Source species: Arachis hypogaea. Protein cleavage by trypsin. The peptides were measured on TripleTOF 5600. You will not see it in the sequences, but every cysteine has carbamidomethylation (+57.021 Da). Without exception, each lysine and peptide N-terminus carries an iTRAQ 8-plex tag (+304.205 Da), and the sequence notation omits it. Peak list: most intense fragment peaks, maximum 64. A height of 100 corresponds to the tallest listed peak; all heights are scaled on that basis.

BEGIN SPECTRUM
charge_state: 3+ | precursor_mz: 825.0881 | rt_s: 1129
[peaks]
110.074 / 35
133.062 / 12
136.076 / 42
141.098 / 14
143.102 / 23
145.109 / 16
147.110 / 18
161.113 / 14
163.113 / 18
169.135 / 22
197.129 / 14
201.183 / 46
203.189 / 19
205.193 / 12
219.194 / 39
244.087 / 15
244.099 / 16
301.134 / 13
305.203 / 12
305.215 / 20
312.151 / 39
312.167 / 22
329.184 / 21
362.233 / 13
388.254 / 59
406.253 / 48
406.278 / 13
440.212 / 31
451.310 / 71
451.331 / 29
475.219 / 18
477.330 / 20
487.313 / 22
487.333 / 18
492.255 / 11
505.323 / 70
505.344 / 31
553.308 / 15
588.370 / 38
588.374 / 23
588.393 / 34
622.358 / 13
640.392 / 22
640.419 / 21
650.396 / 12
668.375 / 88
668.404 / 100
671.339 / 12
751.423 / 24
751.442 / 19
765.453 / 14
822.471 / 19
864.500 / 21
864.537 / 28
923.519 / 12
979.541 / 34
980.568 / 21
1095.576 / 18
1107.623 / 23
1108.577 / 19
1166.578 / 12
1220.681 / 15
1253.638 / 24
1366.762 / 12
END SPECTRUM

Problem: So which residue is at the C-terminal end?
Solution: That is lysine (K).

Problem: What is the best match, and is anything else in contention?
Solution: TVYPVDQLSADGTAYHK
Confidence: 0.99

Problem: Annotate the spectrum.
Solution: 110.07 (imm H) | 136.08 (imm Y) | 169.14 (PV-CO internal) | 197.13 (PV internal) | 301.13 (YH internal) | 305.22 (whole tag) | 312.15 (PVD internal) | 329.18 (QLS internal) | 406.25 (b1) | 440.21 (PVDQ internal) | 451.31 (y1) | 475.22 (YPVD internal) | 477.33 (a2) | 487.31 (b2-H2O) | 505.32 (b2) | 588.37 (y2) | 640.39 (a3) | 650.40 (b3-H2O) | 668.40 (b3) | 751.44 (y3) | 765.45 (b4) | 822.47 (y4) | 864.50 (b5) | 923.52 (y5) | 979.54 (b6) | 980.57 (y6) | 1095.58 (y7) | 1107.62 (b7) | 1166.58 (y8) | 1220.68 (b8) | 1253.64 (y9) | 1366.76 (y10)

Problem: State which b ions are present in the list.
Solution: b1, b2, b3, b4, b5, b6, b7 and b8.

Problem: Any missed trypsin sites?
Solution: No.

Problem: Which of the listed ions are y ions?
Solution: y1, y2, y3, y4, y5, y6, y7, y8, y9 and y10.

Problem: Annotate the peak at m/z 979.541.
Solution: The signal at m/z 979.541 is annotated b6: the first 6 residues (TVYPVD), charge 1+.